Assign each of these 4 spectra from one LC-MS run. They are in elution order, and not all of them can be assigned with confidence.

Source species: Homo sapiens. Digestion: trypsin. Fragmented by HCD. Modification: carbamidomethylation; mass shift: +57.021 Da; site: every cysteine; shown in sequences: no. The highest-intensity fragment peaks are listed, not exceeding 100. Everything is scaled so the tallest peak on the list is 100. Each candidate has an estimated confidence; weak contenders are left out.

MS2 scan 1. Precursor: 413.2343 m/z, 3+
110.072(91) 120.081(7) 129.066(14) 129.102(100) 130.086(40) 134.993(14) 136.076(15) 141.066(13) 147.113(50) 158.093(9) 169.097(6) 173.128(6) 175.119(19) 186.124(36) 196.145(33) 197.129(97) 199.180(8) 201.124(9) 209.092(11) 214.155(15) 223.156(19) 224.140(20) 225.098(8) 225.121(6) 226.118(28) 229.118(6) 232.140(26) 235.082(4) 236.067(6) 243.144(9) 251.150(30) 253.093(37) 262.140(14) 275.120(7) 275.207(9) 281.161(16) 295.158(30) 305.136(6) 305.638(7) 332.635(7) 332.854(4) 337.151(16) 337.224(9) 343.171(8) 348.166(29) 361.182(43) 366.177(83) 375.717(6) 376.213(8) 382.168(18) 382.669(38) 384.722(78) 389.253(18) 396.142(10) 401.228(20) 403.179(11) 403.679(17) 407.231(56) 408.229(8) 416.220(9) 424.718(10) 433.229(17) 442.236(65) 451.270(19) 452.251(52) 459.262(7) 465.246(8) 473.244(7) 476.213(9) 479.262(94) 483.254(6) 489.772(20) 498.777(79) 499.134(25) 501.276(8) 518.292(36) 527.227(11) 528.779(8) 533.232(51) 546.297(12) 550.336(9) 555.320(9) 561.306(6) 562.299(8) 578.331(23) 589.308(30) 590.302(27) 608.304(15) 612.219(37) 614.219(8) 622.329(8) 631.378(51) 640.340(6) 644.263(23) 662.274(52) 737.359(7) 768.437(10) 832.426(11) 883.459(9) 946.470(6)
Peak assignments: 147.113 y1; 275.207 y2; 389.253 y3; 518.292 y4; 631.378 y5; 768.437 y6; 384.722 y6²⁺; 883.459 y7; 442.236 y7²⁺; 498.777 y8²⁺; 332.854 y8³⁺; 555.320 y9²⁺; 546.297 b9²⁺; 129.102 y1-H2O; 130.086 y1-NH3; 375.717 y6-H2O²⁺; 376.213 y6-NH3²⁺; 433.229 y7-H2O²⁺; 489.772 y8-H2O²⁺; 224.140 b2-H2O; 225.121 b2-NH3; 337.224 b3-H2O; 452.251 b4-H2O; 589.308 b5-H2O; 295.158 b5-H2O²⁺; 832.426 b7-NH3; 416.220 b7-H2O²⁺; 946.470 b8-NH3; 473.244 b8-H2O²⁺; 214.155 a2; 407.231 p-H2O³⁺; 366.177 LDH internal; 479.262 LLDH internal; 110.072 H immonium
Top candidate: QLLDHLENKK (0.99)
Explained intensity: 50%

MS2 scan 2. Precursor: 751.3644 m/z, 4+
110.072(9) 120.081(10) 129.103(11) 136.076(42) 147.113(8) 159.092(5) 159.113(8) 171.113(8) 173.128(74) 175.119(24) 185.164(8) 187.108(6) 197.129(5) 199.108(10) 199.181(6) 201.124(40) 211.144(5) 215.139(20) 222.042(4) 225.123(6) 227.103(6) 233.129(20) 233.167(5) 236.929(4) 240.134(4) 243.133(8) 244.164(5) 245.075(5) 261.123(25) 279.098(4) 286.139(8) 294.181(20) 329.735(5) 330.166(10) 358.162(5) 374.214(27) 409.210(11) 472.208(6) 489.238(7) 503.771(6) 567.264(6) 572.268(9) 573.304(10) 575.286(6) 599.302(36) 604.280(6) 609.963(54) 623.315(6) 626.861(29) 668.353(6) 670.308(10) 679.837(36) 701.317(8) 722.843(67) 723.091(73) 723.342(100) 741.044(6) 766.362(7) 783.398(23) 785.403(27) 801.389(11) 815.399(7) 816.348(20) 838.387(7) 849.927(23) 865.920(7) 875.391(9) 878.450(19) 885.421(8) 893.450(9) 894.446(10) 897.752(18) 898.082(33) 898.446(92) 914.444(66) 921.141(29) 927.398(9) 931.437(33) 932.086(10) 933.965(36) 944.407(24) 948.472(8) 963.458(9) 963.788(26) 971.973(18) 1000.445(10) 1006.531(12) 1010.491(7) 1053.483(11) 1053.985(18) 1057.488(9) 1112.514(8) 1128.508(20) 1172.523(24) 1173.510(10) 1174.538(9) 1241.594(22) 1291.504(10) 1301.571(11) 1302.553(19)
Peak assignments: 175.119 y1; 374.214 y3; 489.238 y4; 679.837 y11²⁺; 801.389 y13²⁺; 865.920 y14²⁺; 914.444 y15²⁺; 609.963 y15³⁺; 971.973 y16²⁺; 1053.483 y17²⁺; 963.458 y24³⁺; 722.843 y24⁴⁺; 211.144 b2; 670.308 b6; 783.398 b7; 838.387 b21³⁺; 472.208 y4-NH3; 294.181 b3-H2O; 409.210 b4-NH3; 766.362 b7-NH3; 878.450 b8-H2O; 948.472 b16-H2O²⁺; 286.139 VDA internal; 358.162 DEL internal; 136.076 Y immonium; 159.092 W immonium; 723.091 y24⁴⁺+i; 723.342 y24⁴⁺+2i; 963.788 y24³⁺+i; 1053.985 y17²⁺+i
Top candidate: IPTNDELLYDPEKDNRDQAWVDAQR with an M+1 precursor (0.90)
Explained intensity: 41%

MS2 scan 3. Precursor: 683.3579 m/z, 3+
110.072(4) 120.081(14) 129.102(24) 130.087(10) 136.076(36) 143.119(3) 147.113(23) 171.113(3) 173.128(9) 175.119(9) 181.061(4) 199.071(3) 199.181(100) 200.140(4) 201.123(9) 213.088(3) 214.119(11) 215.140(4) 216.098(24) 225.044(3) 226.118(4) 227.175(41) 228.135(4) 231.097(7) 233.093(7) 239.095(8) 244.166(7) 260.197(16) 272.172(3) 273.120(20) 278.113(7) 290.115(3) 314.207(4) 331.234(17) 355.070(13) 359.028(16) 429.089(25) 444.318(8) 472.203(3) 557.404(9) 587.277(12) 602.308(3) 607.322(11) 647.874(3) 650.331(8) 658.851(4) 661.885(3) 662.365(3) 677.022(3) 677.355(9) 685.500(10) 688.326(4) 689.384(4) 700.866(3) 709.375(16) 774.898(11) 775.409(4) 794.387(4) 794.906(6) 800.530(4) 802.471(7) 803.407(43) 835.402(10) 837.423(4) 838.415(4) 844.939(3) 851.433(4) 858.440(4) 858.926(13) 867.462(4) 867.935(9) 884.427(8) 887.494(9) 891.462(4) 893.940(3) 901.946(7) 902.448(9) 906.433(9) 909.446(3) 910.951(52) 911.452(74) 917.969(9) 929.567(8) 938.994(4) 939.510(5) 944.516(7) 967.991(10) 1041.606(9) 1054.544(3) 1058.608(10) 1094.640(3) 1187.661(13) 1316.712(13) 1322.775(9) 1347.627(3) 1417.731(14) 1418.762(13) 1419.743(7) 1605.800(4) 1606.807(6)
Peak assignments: 147.113 y1; 260.197 y2; 331.234 y3; 444.318 y4; 557.404 y5; 685.500 y6; 800.530 y7; 929.567 y8; 1058.608 y9; 1187.661 y10; 658.851 y11²⁺; 1417.731 y12; 709.375 y12²⁺; 774.898 y13²⁺; 1605.800 y14; 803.407 y14²⁺; 910.951 y16²⁺; 227.175 b2; 314.207 b3; 858.926 b15²⁺; 129.102 y1-H2O; 130.087 y1-NH3; 650.331 y11-NH3²⁺; 700.866 y12-NH3²⁺; 901.946 y16-H2O²⁺; 902.448 y16-NH3²⁺; 199.181 a2; 677.022 p-H2O³⁺; 677.355 p-NH3³⁺; 173.128 LS-CO internal; 201.123 LS internal; 213.088 TE-H2O internal; 216.098 SQ internal; 231.097 TE internal; 273.120 SQG internal; 290.115 GMT internal; 911.452 y16²⁺+i; 1606.807 y14+i
Top candidate: LLSQGMTEEEEDKLLALK with an M+1 precursor (0.80); LLSQ[Deamidated]GMTEEEEDKLLALK (0.10)
The extra dalton could be deamidation or an isotope peak.

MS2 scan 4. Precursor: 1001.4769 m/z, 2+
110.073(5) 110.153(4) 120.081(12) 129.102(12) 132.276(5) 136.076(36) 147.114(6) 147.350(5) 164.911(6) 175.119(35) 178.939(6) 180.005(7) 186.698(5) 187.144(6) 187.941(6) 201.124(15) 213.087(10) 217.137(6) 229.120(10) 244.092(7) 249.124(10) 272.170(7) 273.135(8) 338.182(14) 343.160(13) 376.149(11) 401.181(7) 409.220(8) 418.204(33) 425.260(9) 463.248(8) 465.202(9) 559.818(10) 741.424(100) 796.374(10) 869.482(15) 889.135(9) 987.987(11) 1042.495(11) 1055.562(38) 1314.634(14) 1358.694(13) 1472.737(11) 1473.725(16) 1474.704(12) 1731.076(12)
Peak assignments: 175.119 y1; 418.204 y3; 741.424 y6; 869.482 y7; 1055.562 y8; 229.120 b2; 343.160 b3; 401.181 y3-NH3; 201.124 a2; 244.092 QD internal
Top candidate: DINWDSSQWQPLIQDR with an M+1 precursor (0.90)
Explained intensity: 44%